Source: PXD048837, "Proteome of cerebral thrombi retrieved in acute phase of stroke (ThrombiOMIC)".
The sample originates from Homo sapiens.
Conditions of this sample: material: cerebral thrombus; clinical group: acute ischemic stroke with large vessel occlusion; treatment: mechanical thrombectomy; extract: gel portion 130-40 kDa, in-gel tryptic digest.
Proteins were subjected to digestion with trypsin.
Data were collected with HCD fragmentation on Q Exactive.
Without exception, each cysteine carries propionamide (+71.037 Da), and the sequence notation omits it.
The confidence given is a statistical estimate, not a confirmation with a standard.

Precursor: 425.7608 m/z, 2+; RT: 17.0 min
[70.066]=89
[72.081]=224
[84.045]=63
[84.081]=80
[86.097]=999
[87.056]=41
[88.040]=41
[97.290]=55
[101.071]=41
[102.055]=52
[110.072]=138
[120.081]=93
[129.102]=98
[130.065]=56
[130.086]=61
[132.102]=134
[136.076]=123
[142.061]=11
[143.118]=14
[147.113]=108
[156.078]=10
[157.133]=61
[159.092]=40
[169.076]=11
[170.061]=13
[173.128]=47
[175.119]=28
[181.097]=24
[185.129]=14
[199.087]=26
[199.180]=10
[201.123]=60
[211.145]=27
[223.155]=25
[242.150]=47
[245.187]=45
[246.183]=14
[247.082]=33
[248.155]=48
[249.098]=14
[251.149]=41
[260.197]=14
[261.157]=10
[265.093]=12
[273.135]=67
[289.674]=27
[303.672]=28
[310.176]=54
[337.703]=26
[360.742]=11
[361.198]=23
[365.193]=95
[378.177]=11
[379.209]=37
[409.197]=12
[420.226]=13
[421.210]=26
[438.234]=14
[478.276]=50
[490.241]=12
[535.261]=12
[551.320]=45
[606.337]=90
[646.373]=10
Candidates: unidentified